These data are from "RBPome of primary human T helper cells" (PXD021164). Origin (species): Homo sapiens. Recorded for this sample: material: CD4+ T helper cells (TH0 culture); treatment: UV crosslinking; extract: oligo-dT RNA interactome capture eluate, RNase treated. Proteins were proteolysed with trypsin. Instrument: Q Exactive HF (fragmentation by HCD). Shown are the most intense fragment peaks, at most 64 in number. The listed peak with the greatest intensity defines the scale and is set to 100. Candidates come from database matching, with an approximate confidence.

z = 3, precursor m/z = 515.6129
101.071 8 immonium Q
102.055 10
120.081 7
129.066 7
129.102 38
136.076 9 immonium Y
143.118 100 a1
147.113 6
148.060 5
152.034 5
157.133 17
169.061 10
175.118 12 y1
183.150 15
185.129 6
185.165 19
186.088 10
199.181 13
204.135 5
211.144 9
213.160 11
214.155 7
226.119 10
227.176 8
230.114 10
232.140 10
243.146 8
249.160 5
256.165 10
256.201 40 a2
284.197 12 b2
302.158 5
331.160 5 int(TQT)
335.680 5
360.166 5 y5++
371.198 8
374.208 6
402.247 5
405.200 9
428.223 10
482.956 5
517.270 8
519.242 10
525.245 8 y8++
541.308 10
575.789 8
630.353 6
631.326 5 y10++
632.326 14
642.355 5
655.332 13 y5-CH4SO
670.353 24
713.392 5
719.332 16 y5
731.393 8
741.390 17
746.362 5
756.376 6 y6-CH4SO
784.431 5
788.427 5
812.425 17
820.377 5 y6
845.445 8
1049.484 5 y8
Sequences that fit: {"[+57.0215]-ILIVTQTPHYM[+15.9949]R": "35%", "none of these": "65%"}